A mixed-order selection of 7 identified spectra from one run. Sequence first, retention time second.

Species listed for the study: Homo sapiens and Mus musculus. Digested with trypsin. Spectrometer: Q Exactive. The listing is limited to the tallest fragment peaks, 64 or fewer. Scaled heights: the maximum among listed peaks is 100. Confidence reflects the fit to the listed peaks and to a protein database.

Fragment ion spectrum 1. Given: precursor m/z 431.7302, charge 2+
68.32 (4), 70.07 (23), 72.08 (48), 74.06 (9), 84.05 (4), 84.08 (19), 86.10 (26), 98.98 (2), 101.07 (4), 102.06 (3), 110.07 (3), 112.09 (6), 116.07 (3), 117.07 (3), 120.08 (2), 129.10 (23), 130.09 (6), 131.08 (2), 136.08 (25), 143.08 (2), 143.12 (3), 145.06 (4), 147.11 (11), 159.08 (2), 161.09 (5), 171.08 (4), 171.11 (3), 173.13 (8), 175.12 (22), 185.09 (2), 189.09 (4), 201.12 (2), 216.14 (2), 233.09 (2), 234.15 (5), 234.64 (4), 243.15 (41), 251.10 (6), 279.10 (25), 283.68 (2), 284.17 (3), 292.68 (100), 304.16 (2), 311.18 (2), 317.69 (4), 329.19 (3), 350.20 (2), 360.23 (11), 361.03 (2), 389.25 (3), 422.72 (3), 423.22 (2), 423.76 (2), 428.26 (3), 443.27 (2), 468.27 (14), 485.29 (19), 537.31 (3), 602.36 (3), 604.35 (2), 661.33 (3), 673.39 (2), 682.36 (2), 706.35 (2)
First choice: YDVPGRR
Confidence: 95%
Explained peaks:
Imm-P 70.07
Imm-V 72.08
Imm-R-NH3 112.09
Imm-Y 136.08
y1+ 175.12
y4-NH3++ 234.64
y4++ 243.15
a2+ 251.10
b2+ 279.10
y5-NH3++ 284.17
y5++ 292.68
int. PGR 311.18
y6++ 350.20
p-H2O++ 422.72
p-NH3++ 423.22
y4-NH3+ 468.27
y4+ 485.29
y6-NH3+ 682.36
Retention time: 34.4 min

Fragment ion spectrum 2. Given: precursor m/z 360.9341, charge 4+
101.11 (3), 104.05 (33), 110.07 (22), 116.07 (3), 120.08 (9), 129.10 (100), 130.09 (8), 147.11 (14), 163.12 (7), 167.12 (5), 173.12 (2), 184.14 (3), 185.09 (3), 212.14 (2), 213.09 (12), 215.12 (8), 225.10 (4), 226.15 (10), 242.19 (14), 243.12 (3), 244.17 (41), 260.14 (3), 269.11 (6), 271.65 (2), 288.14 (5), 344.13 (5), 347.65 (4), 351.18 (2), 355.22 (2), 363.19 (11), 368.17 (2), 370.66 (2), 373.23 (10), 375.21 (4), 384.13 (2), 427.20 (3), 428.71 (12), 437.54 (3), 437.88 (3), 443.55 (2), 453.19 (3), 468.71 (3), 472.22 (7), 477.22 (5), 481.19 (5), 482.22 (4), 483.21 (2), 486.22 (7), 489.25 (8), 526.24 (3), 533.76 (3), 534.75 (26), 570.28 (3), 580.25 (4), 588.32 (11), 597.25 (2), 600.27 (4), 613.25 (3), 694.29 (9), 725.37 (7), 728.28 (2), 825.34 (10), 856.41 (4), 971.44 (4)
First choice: LKMPDMHVNMPK
Confidence: 99%
Explained peaks:
Imm-K 101.11
Imm-M 104.05
Imm-H 110.07
y1-H2O+ 129.10
y1-NH3+ 130.09
y1+ 147.11
int. PD-CO 185.09
int. PD 213.09
y2-H2O+ 226.15
b2+ 242.19
y2+ 244.17
int. KM 260.14
int. MH 269.11
int. MPD 344.13
int. HVN 351.18
b3-H2O+ 355.22
y6++ 363.19
int. MHV 368.17
b3+ 373.23
y3+ 375.21
int. DMH 384.13
b7++ 427.20
y7++ 428.71
y4-NH3+ 472.22
y8-H2O++ 477.22
int. PDMH 481.19
int. MHVN 482.22
y8++ 486.22
y4+ 489.25
y9-NH3++ 526.24
b9++ 533.76
y9++ 534.75
int. PDMHV 580.25
y5+ 588.32
y10++ 600.27
int. PDMHVN 694.29
y6+ 725.37
y7+ 856.41
y8+ 971.44
Retention time: 83.0 min

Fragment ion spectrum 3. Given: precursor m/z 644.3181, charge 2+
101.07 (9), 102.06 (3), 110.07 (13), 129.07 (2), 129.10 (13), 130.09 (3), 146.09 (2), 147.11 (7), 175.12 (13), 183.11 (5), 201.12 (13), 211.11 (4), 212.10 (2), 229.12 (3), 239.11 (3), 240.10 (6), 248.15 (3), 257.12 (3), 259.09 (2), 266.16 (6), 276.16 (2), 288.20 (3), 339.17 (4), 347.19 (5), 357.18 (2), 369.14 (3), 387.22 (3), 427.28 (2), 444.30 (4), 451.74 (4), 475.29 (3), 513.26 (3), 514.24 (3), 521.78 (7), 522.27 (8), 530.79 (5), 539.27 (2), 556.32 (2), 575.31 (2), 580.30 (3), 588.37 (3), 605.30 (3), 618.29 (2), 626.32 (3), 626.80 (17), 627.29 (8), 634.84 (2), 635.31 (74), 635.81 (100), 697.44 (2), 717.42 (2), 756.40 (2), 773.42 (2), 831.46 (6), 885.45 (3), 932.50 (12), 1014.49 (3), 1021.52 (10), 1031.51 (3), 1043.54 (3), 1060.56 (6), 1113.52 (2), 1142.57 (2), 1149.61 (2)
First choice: QQEEEAERLR
Confidence: 99%
Explained peaks:
a1+ 101.07
Imm-E 102.06
y1+ 175.12
b2-H2O+ 239.11
b2-NH3+ 240.10
b2+ 257.12
int. EE 259.09
y2+ 288.20
b3-NH3+ 369.14
y6++ 387.22
y3-NH3+ 427.28
y3+ 444.30
y7++ 451.74
y4-NH3+ 556.32
p-H2O++ 635.31
p-NH3++ 635.81
y6-NH3+ 756.40
y6+ 773.42
y7-NH3+ 885.45
y8-NH3+ 1014.49
y8+ 1031.51
b9+ 1113.52
Retention time: 32.8 min

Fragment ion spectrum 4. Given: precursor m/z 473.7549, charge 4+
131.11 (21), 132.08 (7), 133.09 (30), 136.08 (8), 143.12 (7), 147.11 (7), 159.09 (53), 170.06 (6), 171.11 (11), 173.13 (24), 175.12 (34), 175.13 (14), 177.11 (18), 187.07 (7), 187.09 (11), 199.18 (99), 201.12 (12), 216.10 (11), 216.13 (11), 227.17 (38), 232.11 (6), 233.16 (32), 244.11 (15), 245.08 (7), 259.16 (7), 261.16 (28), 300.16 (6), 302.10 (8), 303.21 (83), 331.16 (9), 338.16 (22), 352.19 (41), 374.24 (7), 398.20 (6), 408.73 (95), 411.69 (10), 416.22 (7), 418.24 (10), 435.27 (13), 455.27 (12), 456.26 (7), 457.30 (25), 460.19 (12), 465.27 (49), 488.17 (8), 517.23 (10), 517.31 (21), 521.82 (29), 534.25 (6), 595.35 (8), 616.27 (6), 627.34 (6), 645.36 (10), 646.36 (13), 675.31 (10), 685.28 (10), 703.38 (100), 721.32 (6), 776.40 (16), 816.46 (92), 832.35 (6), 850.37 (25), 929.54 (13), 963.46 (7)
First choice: SKDEGWFLILGEVDKR
Confidence: 99%
Explained peaks:
int. LG-CO 143.12
Imm-W 159.09
int. LG 171.11
y1+ 175.12
int. EG 187.07
int. LI-CO 199.18
b2+ 216.13
int. LI 227.17
int. FL-CO 233.16
int. GW 244.11
int. DE 245.08
y4++ 259.16
int. FL 261.16
int. LGE 300.16
int. DEG 302.10
y2+ 303.21
b3+ 331.16
y6++ 352.19
int. FLI 374.24
y7++ 408.73
y3+ 418.24
y8++ 465.27
int. DEGW 488.17
b5+ 517.23
y4+ 517.31
y9++ 521.82
y10++ 595.35
y5+ 646.36
y7+ 816.46
b7-H2O+ 832.35
b7+ 850.37
y8+ 929.54
b8+ 963.46
Retention time: 129.9 min

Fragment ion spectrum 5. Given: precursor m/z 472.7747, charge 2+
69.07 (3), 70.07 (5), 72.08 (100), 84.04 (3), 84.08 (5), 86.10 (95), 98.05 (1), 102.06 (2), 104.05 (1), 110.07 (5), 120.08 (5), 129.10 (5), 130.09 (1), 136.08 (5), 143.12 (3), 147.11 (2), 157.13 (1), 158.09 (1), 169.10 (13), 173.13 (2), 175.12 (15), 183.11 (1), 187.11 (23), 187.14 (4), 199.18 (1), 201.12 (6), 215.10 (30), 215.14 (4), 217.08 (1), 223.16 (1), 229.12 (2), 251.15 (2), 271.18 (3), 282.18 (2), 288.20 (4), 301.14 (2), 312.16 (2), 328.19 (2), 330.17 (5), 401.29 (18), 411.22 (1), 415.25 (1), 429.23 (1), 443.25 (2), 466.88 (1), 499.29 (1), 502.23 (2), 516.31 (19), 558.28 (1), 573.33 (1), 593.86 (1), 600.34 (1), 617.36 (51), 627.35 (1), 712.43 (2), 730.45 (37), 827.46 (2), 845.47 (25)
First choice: VDITDLIR
Confidence: 99%
Explained peaks:
Imm-V 72.08
Imm-L/I 86.10
y1-NH3+ 158.09
y1+ 175.12
a2+ 187.11
int. DI-CO 201.12
b2+ 215.10
int. TD 217.08
int. DI 229.12
y2-NH3+ 271.18
y2+ 288.20
int. DIT-H2O 312.16
b3+ 328.19
int. DIT 330.17
y3+ 401.29
b4-H2O+ 411.22
b4+ 429.23
int. ITDL 443.25
y4-NH3+ 499.29
y4+ 516.31
y5-NH3+ 600.34
y5+ 617.36
y6-H2O+ 712.43
y6+ 730.45
y7-H2O+ 827.46
y7+ 845.47
Retention time: 115.8 min

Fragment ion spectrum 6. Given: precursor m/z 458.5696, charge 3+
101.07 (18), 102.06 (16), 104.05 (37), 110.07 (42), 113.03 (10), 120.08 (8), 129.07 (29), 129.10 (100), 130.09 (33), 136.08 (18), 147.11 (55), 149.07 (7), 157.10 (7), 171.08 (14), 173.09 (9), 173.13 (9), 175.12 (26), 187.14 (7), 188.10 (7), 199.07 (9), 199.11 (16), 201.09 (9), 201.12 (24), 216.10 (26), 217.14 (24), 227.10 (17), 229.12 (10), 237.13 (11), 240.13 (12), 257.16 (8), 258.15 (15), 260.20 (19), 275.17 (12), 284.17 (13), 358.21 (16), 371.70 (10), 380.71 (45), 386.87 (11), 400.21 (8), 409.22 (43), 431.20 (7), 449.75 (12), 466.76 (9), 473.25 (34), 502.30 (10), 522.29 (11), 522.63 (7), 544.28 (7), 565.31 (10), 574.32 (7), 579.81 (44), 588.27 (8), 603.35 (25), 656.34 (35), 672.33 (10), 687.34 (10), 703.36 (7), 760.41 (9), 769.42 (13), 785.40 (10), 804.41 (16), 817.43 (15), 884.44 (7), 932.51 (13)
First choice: TNPEKTEDALQK
Confidence: 99%
Explained peaks:
Imm-Q 101.07
Imm-E 102.06
y1-H2O+ 129.10
y1-NH3+ 130.09
y1+ 147.11
a2+ 188.10
b2-NH3+ 199.07
b2+ 216.10
y2-H2O+ 257.16
y2-NH3+ 258.15
y2+ 275.17
y10+++ 386.87
y8++ 466.76
y5+ 574.32
y10++ 579.81
y6+ 703.36
y7+ 804.41
y8+ 932.51
Retention time: 32.4 min

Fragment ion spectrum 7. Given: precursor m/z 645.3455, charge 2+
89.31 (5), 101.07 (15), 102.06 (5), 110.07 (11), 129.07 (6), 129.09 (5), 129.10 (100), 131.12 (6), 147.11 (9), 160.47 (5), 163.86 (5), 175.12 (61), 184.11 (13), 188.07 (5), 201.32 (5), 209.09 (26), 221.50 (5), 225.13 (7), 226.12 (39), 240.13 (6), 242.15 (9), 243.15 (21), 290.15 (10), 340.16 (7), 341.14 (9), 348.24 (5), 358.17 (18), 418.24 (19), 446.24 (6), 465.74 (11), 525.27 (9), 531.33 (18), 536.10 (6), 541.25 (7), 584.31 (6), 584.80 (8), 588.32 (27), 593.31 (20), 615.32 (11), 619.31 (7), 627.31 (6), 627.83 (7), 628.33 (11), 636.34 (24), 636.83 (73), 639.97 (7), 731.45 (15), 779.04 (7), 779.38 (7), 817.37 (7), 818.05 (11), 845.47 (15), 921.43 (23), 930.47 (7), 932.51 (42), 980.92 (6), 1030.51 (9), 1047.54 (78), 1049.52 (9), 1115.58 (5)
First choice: NKDSNSIIKDR
Confidence: 99%
Explained peaks:
y1+ 175.12
b2-H2O+ 225.13
b2-NH3+ 226.12
b2+ 243.15
y2+ 290.15
b3-H2O+ 340.16
b3-NH3+ 341.14
b3+ 358.17
y3+ 418.24
y4+ 531.33
y10++ 588.32
p-H2O++ 636.34
p-NH3++ 636.83
y6+ 731.45
y7+ 845.47
y8+ 932.51
y9-NH3+ 1030.51
y9+ 1047.54
b10+ 1115.58
Retention time: 26.2 min